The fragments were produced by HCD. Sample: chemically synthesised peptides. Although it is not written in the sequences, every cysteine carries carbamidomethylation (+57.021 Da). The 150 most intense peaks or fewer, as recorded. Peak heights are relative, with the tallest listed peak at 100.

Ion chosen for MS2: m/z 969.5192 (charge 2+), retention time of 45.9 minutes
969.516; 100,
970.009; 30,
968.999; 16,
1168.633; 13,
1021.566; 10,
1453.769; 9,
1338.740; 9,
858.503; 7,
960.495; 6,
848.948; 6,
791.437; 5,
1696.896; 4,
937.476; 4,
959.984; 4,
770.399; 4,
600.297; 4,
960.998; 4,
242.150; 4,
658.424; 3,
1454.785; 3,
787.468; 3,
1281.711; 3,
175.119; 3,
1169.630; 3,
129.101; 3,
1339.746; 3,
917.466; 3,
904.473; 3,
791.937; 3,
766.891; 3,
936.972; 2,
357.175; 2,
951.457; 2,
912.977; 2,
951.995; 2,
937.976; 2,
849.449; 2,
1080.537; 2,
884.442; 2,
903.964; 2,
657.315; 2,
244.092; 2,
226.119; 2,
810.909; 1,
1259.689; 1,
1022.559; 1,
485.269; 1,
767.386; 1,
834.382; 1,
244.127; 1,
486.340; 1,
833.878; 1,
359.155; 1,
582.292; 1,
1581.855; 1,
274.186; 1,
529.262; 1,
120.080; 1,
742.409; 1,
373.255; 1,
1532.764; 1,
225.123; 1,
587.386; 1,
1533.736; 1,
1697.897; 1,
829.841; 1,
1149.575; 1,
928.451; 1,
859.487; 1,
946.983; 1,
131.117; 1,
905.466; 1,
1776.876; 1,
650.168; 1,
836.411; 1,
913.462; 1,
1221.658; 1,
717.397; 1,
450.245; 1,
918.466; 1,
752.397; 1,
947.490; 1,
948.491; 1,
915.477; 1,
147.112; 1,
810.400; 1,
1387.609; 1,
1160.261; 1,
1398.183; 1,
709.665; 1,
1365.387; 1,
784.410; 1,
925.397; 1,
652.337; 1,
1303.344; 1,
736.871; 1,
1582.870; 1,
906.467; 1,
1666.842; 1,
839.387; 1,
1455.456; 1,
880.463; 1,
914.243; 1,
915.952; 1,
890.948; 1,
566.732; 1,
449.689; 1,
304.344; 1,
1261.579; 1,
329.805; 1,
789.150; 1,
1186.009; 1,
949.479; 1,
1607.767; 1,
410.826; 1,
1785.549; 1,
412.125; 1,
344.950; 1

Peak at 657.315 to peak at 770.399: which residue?
The peaks are 113.084 apart, matching leucine or isoleucine (L/I) with residue mass 113.084.

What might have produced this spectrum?
IQDKDGLFYAEATLVVR
Assignment confidence: 0.99

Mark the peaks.
y1: 175.119
y2: 274.186
y3: 373.255
y4: 486.340
y5: 587.386
y6: 658.424
y7: 787.468
y8: 858.503
y9: 1021.566
y10: 1168.633
y11: 1281.711
y12: 1338.740
y13: 1453.769
y14: 1581.855
y14++: 791.437
y15: 1696.896
y15++: 848.948
y16++: 912.977
b2: 242.150
b3: 357.175
b4: 485.269
b5: 600.297
b6: 657.315
b7: 770.399
b8: 917.466
b9: 1080.537
y16-H2O++: 903.964
y16-NH3++: 904.473
b2-NH3: 225.123
b5-H2O: 582.292
b7-H2O: 752.397
a7: 742.409
precursor++: 969.516
internal-QD: 244.092
internal-DK: 244.127
internal-DKD: 359.155
F immonium: 120.080
y14++ iso1: 791.937
y15++ iso1: 849.449
b8 iso1: 918.466
precursor++ iso1: 970.009
y10 iso1: 1169.630
y12 iso1: 1339.746
y13 iso1: 1454.785
y14 iso1: 1582.870
y15 iso1: 1697.897

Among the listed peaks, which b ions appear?
b2, b3, b4, b5, b6, b7, b8 and b9.

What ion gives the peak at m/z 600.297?
The annotation at m/z 600.297 is b5, which stands for the first 5 residues (IQDKD), charge 1+.

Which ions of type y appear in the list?
y1, y2, y3, y4, y5, y6, y7, y8, y9, y10, y11, y12, y13, y14, y15 and y16.